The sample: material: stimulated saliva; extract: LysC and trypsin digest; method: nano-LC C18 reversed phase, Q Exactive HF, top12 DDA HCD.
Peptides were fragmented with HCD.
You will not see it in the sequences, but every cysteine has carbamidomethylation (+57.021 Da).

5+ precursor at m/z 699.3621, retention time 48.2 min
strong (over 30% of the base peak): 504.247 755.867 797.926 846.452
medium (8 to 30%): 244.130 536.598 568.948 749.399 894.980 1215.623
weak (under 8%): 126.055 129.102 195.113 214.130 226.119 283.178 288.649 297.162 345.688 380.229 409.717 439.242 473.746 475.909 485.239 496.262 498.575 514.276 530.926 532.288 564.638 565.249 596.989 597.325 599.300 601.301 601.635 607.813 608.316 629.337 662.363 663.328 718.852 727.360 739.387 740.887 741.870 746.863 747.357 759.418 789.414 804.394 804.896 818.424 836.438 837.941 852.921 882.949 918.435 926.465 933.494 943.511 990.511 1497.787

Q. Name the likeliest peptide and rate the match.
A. GRPQGPPQQGGHQQGPPPPPPGKPQGPPPQGGRPQ, firm

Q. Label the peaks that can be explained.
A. 195.113 (PP internal), 214.130 (b2), 226.119 (y2-H2O), 244.130 (y2), 283.178 (PGK internal), 288.649 (b6-NH3++), 297.162 (b6++), 345.688 (b7++), 380.229 (PPGK internal), 409.717 (b8++), 439.242 (b4), 473.746 (b9++), 485.239 (b14+++), 496.262 (b5), 504.247 (b15+++), 514.276 (y5), 532.288 (y16+++), 536.598 (b16+++), 564.638 (y17+++), 568.948 (b17+++), 596.989 (y18+++), 597.325 (y18+++ isotope), 599.300 (b12++), 601.301 (b18+++), 601.635 (b18+++ isotope), 608.316 (y12++), 629.337 (y19+++), 663.328 (b13++), 727.360 (b14++), 739.387 (y7), 740.887 (y15-NH3++), 746.863 (b15-H2O++), 747.357 (b15-NH3++), 749.399 (y15++), 755.867 (b15++), 789.414 (y16-NH3++), 797.926 (y16++), 804.394 (b16++), 804.896 (b16++ isotope), 818.424 (b8), 836.438 (y8), 837.941 (y17-NH3++), 846.452 (y17++), 852.921 (b17++), 894.980 (y18++), 933.494 (y9), 943.511 (y19++), 990.511 (y10), 1215.623 (y12), 1497.787 (y15)

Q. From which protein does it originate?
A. Salivary acidic proline-rich phosphoprotein 1/2 (PRH1, P02810), residues 123 to 157.

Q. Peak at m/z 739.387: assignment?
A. The peak at m/z 739.387 is assigned to y7, which represents the last 7 residues (PQGGRPQ), charge 1+.

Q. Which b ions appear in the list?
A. b2, b4, b5, b6, b7, b8, b9, b12, b13, b14, b15, b16, b17 and b18.

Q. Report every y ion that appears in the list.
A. y2, y5, y7, y8, y9, y10, y12, y15, y16, y17, y18 and y19.